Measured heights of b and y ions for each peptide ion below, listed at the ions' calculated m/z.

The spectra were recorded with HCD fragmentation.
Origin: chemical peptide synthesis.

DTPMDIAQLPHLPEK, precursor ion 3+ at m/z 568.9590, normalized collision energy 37
BEGIN PEAKS
147.113 (I=30) [y1],
187.108 (I=3) [y3²⁺],
217.082 (I=21) [b2],
276.155 (I=10) [y2],
360.706 (I=20) [y6²⁺],
373.208 (I=80) [y3],
486.292 (I=29) [y4],
516.795 (I=6) [y9²⁺],
573.338 (I=3) [y10²⁺],
623.351 (I=14) [y5],
630.851 (I=9) [y11²⁺],
696.371 (I=3) [y12²⁺],
720.404 (I=100) [y6],
833.488 (I=21) [y7],
961.547 (I=13) [y8],
1032.584 (I=33) [y9],
1145.668 (I=3) [y10],
1260.695 (I=9) [y11],
1391.735 (I=3) [y12]
END PEAKS

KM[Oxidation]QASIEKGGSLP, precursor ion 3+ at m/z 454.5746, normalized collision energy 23
BEGIN PEAKS
116.071 (I=100) [y1],
229.155 (I=3) [y2],
276.138 (I=3) [b2],
400.729 (I=8) [y8²⁺],
404.196 (I=2) [b3],
466.747 (I=1) [b8²⁺],
475.233 (I=6) [b4],
523.769 (I=3) [b10²⁺],
562.265 (I=8) [b5],
567.285 (I=19) [b11²⁺],
623.827 (I=51) [b12²⁺],
675.349 (I=11) [b6],
687.367 (I=4) [y7],
800.451 (I=2) [y8],
804.392 (I=14) [b7],
932.487 (I=3) [b8]
END PEAKS

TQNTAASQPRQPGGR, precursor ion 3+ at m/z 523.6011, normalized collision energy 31
BEGIN PEAKS
230.114 (I=18) [b2],
344.156 (I=2) [b3],
384.217 (I=2) [y7²⁺],
386.215 (I=1) [y4],
445.204 (I=1) [b4],
491.762 (I=7) [y9²⁺],
527.281 (I=17) [y10²⁺],
562.800 (I=22) [y11²⁺],
613.323 (I=23) [y12²⁺],
670.345 (I=100) [y13²⁺],
734.374 (I=2) [y14²⁺]
END PEAKS

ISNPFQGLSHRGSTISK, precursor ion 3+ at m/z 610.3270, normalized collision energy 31
BEGIN PEAKS
147.113 (I=9) [y1],
201.123 (I=18) [b2],
234.145 (I=13) [y2],
315.166 (I=2) [b3],
347.229 (I=1) [y3],
486.765 (I=3) [y9²⁺],
543.307 (I=2) [y10²⁺],
571.817 (I=20) [y11²⁺],
619.325 (I=3) [b11²⁺],
635.847 (I=20) [y12²⁺],
709.381 (I=23) [y13²⁺],
741.876 (I=5) [b14²⁺],
757.907 (I=100) [y14²⁺],
798.418 (I=2) [b15²⁺],
814.929 (I=24) [y15²⁺],
841.934 (I=2) [b16²⁺],
858.445 (I=48) [y16²⁺],
885.490 (I=2) [y8],
972.522 (I=7) [y9],
1142.628 (I=9) [y11],
1270.686 (I=2) [y12]
END PEAKS

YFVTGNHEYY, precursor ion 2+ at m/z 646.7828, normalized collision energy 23
BEGIN PEAKS
182.081 (I=14) [y1],
311.139 (I=84) [b2],
345.145 (I=5) [y2],
410.207 (I=17) [b3],
474.714 (I=4) [b8²⁺],
491.717 (I=8) [y8²⁺],
511.255 (I=6) [b4],
556.246 (I=12) [b9²⁺],
565.251 (I=3) [y9²⁺],
611.246 (I=2) [y4],
725.289 (I=3) [y5],
782.310 (I=25) [y6],
819.378 (I=1) [b7],
883.358 (I=72) [y7],
948.421 (I=12) [b8],
982.427 (I=100) [y8],
1111.484 (I=16) [b9],
1129.495 (I=15) [y9]
END PEAKS

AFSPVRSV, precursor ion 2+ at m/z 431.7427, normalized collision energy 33
BEGIN PEAKS
219.113 (I=36) [b2],
279.174 (I=48) [y5²⁺],
306.145 (I=6) [b3],
322.690 (I=6) [y6²⁺],
361.219 (I=38) [y3],
460.288 (I=38) [y4],
557.341 (I=89) [y5],
644.373 (I=100) [y6],
791.441 (I=3) [y7]
END PEAKS

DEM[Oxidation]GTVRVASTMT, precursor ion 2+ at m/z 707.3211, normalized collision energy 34
BEGIN PEAKS
120.066 (I=65) [y1],
245.077 (I=100) [b2],
251.106 (I=60) [y2],
392.112 (I=22) [b3],
403.179 (I=17) [b7²⁺],
452.713 (I=13) [b8²⁺],
488.232 (I=16) [b9²⁺],
531.748 (I=5) [b10²⁺],
765.392 (I=20) [y7],
805.351 (I=13) [b7],
864.461 (I=26) [y8],
904.419 (I=7) [b8],
965.508 (I=14) [y9],
975.456 (I=33) [b9],
1022.530 (I=42) [y10],
1062.488 (I=18) [b10],
1163.536 (I=34) [b11],
1169.565 (I=8) [y11]
END PEAKS

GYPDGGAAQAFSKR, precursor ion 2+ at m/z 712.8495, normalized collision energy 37
BEGIN PEAKS
175.119 (I=38) [y1],
221.092 (I=6) [b2],
303.214 (I=7) [y2],
390.246 (I=21) [y3],
404.227 (I=4) [y7²⁺],
439.746 (I=3) [y8²⁺],
468.257 (I=3) [y9²⁺],
496.767 (I=30) [y10²⁺],
537.314 (I=28) [y4],
554.281 (I=17) [y11²⁺],
602.807 (I=83) [y12²⁺],
608.352 (I=52) [y5],
684.339 (I=3) [y13²⁺],
736.410 (I=50) [y6],
807.447 (I=71) [y7],
878.484 (I=26) [y8],
935.506 (I=28) [y9],
992.527 (I=100) [y10],
1107.554 (I=87) [y11],
1204.607 (I=39) [y12]
END PEAKS

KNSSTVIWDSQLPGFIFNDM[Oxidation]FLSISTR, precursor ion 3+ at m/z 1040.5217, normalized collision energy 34
BEGIN PEAKS
175.119 (I=34) [y1],
243.145 (I=12) [b2],
276.167 (I=14) [y2],
330.177 (I=7) [b3],
363.199 (I=83) [y3],
417.209 (I=6) [b4],
458.748 (I=5) [b8²⁺],
476.283 (I=35) [y4],
516.261 (I=7) [b9²⁺],
518.257 (I=8) [b5],
559.777 (I=5) [b10²⁺],
563.315 (I=100) [y5],
617.325 (I=71) [b6],
676.399 (I=43) [y6],
680.349 (I=7) [b12²⁺],
730.409 (I=85) [b7],
823.467 (I=37) [y7],
880.937 (I=12) [y15²⁺],
916.489 (I=21) [b8],
970.503 (I=17) [y8],
1031.516 (I=23) [b9],
1085.530 (I=17) [y9],
1102.538 (I=6) [y19²⁺],
1118.548 (I=15) [b10],
1199.573 (I=27) [y10],
1246.606 (I=27) [b11],
1346.641 (I=37) [y11],
1359.690 (I=23) [b12],
1395.694 (I=24) [y24²⁺],
1459.725 (I=12) [y12],
1513.765 (I=3) [b14],
1606.793 (I=3) [y13],
1760.868 (I=16) [y15]
END PEAKS

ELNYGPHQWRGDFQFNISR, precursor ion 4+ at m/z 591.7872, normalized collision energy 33
BEGIN PEAKS
175.119 (I=36) [y1],
243.134 (I=9) [b2],
262.151 (I=44) [y2],
318.677 (I=6) [y5²⁺],
357.177 (I=4) [b3],
375.235 (I=52) [y3],
489.278 (I=100) [y4],
564.278 (I=62) [y13³⁺],
596.629 (I=27) [y14³⁺],
615.636 (I=85) [y15³⁺],
620.315 (I=16) [y10²⁺],
636.346 (I=83) [y5],
669.991 (I=69) [y16³⁺],
708.005 (I=47) [y17³⁺],
713.355 (I=49) [y11²⁺],
745.700 (I=9) [y18³⁺],
764.405 (I=12) [y6],
777.384 (I=79) [y12²⁺],
800.868 (I=32) [b13²⁺],
845.914 (I=41) [y13²⁺],
864.898 (I=6) [b14²⁺],
894.440 (I=37) [y14²⁺],
911.473 (I=26) [y7],
922.951 (I=64) [y15²⁺],
938.432 (I=5) [b15²⁺],
1004.482 (I=8) [y16²⁺],
1083.522 (I=7) [y9]
END PEAKS

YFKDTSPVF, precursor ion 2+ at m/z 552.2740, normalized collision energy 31
BEGIN PEAKS
166.086 (I=100) [y1],
265.155 (I=9) [y2],
311.139 (I=9) [b2],
362.207 (I=19) [y3],
397.208 (I=8) [y7²⁺],
420.200 (I=19) [b7²⁺],
449.239 (I=5) [y4],
470.742 (I=8) [y8²⁺],
554.261 (I=11) [b4],
655.309 (I=4) [b5],
742.341 (I=69) [b6],
793.409 (I=26) [y7],
938.462 (I=19) [b8],
940.477 (I=8) [y8]
END PEAKS

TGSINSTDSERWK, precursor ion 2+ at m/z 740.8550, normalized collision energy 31
BEGIN PEAKS
147.113 (I=15) [y1],
159.076 (I=13) [b2],
246.108 (I=60) [b3],
333.192 (I=9) [y2],
359.193 (I=8) [b4],
473.235 (I=9) [b5],
489.293 (I=16) [y3],
504.741 (I=4) [y8²⁺],
561.762 (I=29) [y9²⁺],
618.304 (I=29) [y10²⁺],
661.820 (I=41) [y11²⁺],
690.331 (I=27) [y12²⁺],
705.368 (I=39) [y5],
776.342 (I=7) [b8],
820.395 (I=24) [y6],
921.442 (I=40) [y7],
1008.474 (I=67) [y8],
1122.517 (I=100) [y9],
1148.518 (I=8) [b11],
1235.601 (I=8) [y10]
END PEAKS